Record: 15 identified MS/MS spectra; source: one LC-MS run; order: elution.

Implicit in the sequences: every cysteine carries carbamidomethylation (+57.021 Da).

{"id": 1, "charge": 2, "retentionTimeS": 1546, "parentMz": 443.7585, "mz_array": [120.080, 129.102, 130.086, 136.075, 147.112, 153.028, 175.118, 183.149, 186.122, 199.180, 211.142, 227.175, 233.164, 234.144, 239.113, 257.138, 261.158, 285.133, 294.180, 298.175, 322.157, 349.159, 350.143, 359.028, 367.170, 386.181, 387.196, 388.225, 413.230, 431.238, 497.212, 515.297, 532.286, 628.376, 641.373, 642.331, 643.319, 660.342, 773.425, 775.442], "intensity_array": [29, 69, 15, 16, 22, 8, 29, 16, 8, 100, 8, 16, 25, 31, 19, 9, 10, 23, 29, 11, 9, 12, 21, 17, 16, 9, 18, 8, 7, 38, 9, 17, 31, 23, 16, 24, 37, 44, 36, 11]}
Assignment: LLQTHFK (99%)
Cleavages seen: 6 of 6; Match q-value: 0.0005
Explained peaks:
ion	m/z
y1	147.11
y2	294.18
y3	431.24
y4	532.29
y5	660.34
y6	773.43
b2	227.18
y1-H2O	129.10
y1-NH3	130.09
y3-H2O	413.23
y5-H2O	642.33
y5-NH3	643.32
a2	199.18
int. TH	239.11
int. HF-CO	257.14
int. HF	285.13
int. QTH-H2O	349.16
int. QTH	367.17
int. THF	386.18
imm. F	120.08

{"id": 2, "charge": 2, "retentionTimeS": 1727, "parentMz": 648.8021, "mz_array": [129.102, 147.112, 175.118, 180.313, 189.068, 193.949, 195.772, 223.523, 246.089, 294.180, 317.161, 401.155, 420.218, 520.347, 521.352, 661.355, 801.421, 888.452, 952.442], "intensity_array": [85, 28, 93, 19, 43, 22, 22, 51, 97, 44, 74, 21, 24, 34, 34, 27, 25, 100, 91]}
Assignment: MGGVSGM[Oxidation]AGLGSTR (90%)
Cleavages seen: 6 of 13; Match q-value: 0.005
Explained peaks:
ion	m/z
y1	175.12
y4	420.22
y7	661.36
y10	952.44
b2	189.07
b3	246.09
y10-CH4SO	888.45

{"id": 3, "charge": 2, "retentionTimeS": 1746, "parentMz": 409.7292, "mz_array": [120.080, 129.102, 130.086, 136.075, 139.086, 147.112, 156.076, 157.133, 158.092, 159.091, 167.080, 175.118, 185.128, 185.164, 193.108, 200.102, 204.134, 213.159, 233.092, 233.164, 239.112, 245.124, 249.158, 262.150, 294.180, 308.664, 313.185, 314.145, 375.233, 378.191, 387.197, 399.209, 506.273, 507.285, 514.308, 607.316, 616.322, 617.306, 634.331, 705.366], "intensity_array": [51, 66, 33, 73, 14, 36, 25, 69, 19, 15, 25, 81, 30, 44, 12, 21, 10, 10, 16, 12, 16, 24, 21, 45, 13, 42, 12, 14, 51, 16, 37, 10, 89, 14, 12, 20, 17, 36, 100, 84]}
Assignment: LAQMLSR (99%)
Cleavages seen: 6 of 6; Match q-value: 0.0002
Explained peaks:
ion	m/z
y1	175.12
y2	262.15
y3	375.23
y4	506.27
y5	634.33
y6	705.37
b2	185.13
b3	313.19
y1-NH3	158.09
y2-NH3	245.12
y5-H2O	616.32
y5-NH3	617.31
y5-H2O^2+	308.66
a2	157.13
int. AQ	200.10

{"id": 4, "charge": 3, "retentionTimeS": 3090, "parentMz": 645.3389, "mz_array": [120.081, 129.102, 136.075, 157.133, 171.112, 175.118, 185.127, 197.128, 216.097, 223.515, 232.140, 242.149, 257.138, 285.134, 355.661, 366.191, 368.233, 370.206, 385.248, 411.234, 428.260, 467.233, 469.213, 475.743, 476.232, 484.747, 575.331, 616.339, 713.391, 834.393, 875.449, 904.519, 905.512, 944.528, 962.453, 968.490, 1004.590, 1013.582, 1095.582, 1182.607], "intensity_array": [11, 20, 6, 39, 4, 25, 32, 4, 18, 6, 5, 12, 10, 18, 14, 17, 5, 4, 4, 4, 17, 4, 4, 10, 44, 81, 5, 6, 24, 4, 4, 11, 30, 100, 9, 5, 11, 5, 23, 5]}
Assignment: AIVSPFHSPPSTPSSPGIR (90%)
Cleavages seen: 6 of 18; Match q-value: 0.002
Explained peaks:
ion	m/z
y1	175.12
y6	616.34
y7	713.39
y11	1095.58
y12	1182.61
y17^2+	875.45
b2	185.13
a2	157.13
imm. F	120.08

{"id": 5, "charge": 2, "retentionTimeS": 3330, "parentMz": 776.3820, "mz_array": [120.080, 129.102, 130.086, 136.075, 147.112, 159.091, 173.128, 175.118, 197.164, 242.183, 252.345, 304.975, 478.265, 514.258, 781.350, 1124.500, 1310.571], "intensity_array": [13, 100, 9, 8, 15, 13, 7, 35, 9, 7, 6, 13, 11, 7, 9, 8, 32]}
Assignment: KIWGSAQGMDSMLK (90%)
Cleavages seen: 5 of 13; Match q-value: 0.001
Explained peaks:
ion	m/z
y1	147.11
y4	478.27
y7	781.35
y11	1124.50
y12	1310.57
b2	242.18
y1-H2O	129.10
y1-NH3	130.09
imm. W	159.09

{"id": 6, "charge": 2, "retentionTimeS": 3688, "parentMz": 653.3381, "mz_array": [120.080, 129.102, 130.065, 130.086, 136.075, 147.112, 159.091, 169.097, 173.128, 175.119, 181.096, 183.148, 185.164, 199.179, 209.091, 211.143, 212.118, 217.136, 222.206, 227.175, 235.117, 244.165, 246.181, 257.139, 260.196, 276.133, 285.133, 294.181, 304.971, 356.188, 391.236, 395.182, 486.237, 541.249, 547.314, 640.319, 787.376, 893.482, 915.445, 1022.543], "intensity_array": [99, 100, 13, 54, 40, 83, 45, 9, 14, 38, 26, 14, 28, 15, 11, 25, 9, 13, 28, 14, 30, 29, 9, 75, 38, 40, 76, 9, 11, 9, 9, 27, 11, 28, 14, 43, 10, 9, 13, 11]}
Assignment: HFQQVFQMLK (99%)
Cleavages seen: 8 of 9; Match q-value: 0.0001
Explained peaks:
ion	m/z
y1	147.11
y2	260.20
y3	391.24
y7	893.48
b2	285.13
b4	541.25
b5	640.32
b6	787.38
b7	915.45
y1-H2O	129.10
y1-NH3	130.09
b3-H2O	395.18
a2	257.14
int. FQ	276.13
imm. F	120.08

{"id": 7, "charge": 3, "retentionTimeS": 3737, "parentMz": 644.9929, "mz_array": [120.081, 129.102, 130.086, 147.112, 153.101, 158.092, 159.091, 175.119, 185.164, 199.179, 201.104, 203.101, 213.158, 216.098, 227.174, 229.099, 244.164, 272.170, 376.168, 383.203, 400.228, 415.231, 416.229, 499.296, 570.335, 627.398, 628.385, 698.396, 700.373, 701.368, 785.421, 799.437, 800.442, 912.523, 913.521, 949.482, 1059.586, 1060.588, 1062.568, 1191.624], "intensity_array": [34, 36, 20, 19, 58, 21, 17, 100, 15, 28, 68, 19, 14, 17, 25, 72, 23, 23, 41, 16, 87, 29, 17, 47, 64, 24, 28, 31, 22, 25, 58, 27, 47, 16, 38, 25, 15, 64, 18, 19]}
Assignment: TTAQTWASSTLSQAVPQR (90%)
Cleavages seen: 7 of 17; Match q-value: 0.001
Explained peaks:
ion	m/z
y1	175.12
y3	400.23
y4	499.30
y5	570.34
y6	698.40
y7	785.42
b2	203.10
y1-NH3	158.09
y3-NH3	383.20
imm. W	159.09

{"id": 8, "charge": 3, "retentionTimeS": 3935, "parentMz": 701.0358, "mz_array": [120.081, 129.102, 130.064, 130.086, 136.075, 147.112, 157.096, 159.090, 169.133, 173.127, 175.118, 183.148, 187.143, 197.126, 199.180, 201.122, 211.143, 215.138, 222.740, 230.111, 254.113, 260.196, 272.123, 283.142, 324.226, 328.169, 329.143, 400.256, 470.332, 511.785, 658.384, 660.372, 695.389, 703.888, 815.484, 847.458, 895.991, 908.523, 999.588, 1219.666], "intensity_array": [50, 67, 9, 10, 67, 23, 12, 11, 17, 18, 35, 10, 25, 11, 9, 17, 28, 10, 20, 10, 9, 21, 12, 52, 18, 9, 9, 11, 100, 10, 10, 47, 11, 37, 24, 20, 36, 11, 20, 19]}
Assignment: YFPSSLSPVTPSEALPRPR (90%)
Cleavages seen: 6 of 18; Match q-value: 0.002
Explained peaks:
ion	m/z
y1	175.12
y9^2+	511.79
y12^2+	660.37
y13^2+	703.89
y16^2+	847.46
y17^2+	895.99
a2	283.14
int. PSS-H2O	254.11
int. PSS	272.12
imm. F	120.08
imm. Y	136.08

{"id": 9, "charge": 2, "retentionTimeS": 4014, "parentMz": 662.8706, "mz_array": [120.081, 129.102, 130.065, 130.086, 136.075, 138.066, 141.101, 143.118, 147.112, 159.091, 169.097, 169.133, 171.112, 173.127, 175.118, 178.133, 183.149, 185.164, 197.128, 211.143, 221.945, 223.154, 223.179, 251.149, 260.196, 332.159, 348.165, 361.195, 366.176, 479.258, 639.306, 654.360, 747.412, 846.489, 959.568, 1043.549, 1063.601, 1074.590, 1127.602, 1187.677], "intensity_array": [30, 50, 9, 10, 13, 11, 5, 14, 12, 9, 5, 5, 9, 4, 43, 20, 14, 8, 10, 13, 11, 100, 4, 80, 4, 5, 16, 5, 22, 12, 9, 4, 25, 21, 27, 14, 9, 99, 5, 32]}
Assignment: HLDLVSQMIIR (99%)
Cleavages seen: 6 of 10; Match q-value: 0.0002
Explained peaks:
ion	m/z
y1	175.12
y6	747.41
y7	846.49
y8	959.57
y9	1074.59
y10	1187.68
b2	251.15
b3	366.18
b4	479.26
b3-H2O	348.17
a2	223.15
precursor-NH3^2+	654.36

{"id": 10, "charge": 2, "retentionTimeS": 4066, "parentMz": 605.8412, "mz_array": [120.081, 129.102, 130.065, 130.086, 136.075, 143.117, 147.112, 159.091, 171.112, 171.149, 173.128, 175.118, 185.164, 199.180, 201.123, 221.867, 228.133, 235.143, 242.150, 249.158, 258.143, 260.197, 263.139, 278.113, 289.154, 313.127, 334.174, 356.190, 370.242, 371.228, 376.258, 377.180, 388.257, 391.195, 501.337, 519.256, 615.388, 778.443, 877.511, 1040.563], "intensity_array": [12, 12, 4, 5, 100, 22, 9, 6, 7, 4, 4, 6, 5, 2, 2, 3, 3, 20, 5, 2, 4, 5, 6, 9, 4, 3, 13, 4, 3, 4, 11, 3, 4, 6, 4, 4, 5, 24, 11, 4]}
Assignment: GLYVYNLQLK (99%)
Cleavages seen: 7 of 9; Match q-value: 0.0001
Explained peaks:
ion	m/z
y1	147.11
y2	260.20
y3	388.26
y4	501.34
y6	778.44
y7	877.51
b2	171.11
b3	334.17
y1-H2O	129.10
y1-NH3	130.09
y3-H2O	370.24
y3-NH3	371.23
a2	143.12
int. NL	228.13
int. YV-CO	235.14
int. LQ	242.15
int. YV	263.14
int. YN	278.11
int. NLQ	356.19
int. VYN	377.18
int. YNL	391.20
int. YNLQ	519.26
imm. Y	136.08

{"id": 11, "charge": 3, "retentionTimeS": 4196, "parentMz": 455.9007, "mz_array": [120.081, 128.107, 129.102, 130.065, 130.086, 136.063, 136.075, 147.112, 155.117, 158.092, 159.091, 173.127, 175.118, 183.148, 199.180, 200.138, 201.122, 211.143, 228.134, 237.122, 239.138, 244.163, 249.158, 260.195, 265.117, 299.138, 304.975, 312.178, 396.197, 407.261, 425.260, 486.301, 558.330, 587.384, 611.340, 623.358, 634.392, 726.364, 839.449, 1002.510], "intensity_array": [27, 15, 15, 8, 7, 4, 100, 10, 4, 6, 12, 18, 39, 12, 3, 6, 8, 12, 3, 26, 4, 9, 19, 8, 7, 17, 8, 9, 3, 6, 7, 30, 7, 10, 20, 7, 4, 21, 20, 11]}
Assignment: VTYYLDWIHR (99%)
Cleavages seen: 8 of 9; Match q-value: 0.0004
Explained peaks:
ion	m/z
y1	175.12
y2	312.18
y3	425.26
y4	611.34
y5	726.36
y6	839.45
y7	1002.51
b2	201.12
y1-NH3	158.09
a2	173.13
int. TY-CO	237.12
int. TY	265.12
imm. Y	136.08
imm. W	159.09

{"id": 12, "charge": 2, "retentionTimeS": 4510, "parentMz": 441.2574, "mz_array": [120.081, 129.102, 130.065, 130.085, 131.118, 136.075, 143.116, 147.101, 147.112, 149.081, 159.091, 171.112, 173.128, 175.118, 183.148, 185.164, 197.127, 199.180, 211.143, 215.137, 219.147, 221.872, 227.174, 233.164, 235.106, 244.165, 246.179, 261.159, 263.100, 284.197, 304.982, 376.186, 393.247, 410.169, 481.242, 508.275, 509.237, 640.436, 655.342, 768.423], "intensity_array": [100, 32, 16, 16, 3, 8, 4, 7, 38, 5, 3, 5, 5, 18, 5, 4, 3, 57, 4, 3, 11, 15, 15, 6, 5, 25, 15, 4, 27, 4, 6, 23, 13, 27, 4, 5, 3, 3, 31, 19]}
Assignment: ILDFFVK (95%)
Cleavages seen: 5 of 6; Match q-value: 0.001
Explained peaks:
ion	m/z
y1	147.11
y2	246.18
y3	393.25
y5	655.34
y6	768.42
b2	227.17
y1-H2O	129.10
y1-NH3	130.09
a2	199.18
int. DF-CO	235.11
int. DF	263.10
int. LDF	376.19
int. DFF	410.17
int. DFFV	509.24
imm. F	120.08

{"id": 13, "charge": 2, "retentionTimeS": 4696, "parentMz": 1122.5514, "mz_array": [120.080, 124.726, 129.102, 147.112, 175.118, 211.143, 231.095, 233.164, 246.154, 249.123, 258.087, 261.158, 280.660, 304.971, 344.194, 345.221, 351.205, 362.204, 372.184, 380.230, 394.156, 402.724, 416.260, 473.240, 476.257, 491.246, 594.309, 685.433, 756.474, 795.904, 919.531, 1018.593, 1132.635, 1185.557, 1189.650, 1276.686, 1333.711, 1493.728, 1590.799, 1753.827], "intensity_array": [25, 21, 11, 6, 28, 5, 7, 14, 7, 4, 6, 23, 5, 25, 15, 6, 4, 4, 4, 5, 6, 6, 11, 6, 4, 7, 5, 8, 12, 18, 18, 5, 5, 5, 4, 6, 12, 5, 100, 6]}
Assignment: LFTEYPCGSGNVYAGVLAVAR (99%)
Cleavages seen: 17 of 20; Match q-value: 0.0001
Explained peaks:
ion	m/z
y1	175.12
y2	246.15
y3	345.22
y4	416.26
y7	685.43
y8	756.47
y9	919.53
y10	1018.59
y11	1132.64
y12	1189.65
y13	1276.69
y14	1333.71
y15	1493.73
y16	1590.80
y16^2+	795.90
y17	1753.83
b2	261.16
b3	362.20
b4	491.25
b3-H2O	344.19
b4-H2O	473.24
a2	233.16
int. TE	231.10
int. FT	249.12
int. PC	258.09
int. TEY	394.16
imm. F	120.08

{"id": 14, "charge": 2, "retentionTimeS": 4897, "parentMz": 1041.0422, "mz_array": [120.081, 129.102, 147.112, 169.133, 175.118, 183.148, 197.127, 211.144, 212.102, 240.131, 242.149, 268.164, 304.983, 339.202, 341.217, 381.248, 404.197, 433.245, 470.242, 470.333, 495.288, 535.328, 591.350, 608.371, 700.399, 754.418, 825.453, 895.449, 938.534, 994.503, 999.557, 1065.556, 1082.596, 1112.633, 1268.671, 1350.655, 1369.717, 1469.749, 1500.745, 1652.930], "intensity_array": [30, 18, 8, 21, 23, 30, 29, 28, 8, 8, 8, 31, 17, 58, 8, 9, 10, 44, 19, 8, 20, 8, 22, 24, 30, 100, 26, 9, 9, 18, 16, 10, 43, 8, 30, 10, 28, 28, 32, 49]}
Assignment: LEPLQMTWGSLAPPLGNTR (90%)
Cleavages seen: 8 of 18; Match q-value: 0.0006
Explained peaks:
ion	m/z
y1	175.12
y7	754.42
y8	825.45
y9	938.53
y11	1082.60
y12	1268.67
y13	1369.72
y14	1500.75
y11-NH3	1065.56
int. PLG	268.16
int. PLQ	339.20
int. PLQM	470.24

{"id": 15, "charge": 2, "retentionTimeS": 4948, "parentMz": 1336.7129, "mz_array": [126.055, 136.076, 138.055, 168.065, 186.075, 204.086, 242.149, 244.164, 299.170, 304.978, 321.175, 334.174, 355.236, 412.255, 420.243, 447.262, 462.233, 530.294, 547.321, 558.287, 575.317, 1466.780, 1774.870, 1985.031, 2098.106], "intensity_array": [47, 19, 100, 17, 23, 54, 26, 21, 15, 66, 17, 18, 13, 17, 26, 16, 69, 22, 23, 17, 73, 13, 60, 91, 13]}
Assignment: YGIQILPLPVMGGQSQASDVVVVSSK (90%)
Cleavages seen: 6 of 25; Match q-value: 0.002
Explained peaks:
ion	m/z
y3	321.18
y4	420.24
y20	1985.03
y21	2098.11
b3	334.17
b4	462.23
b5	575.32
b5-NH3	558.29
a5	547.32
int. IQ	242.15
int. GIQ	299.17
int. GIQI	412.26
imm. Y	136.08

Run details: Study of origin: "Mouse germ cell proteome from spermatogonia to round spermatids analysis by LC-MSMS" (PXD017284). Sample organism: Mus musculus. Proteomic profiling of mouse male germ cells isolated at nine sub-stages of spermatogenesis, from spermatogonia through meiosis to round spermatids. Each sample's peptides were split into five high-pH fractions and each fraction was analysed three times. Lysis in urea/thiourea/SDS buffer, DTT reduction, IAM alkylation, trypsin digestion; high-pH reversed-phase fractionation into five fractions; Ultimate 3000 nanoLC with Q Exactive HF data-dependent MS/MS. Recorded for this sample: material: male germ cells; fraction: fraction 5. The proteins had been digested by trypsin. Instrument: Q Exactive HF; fragmentation: HCD.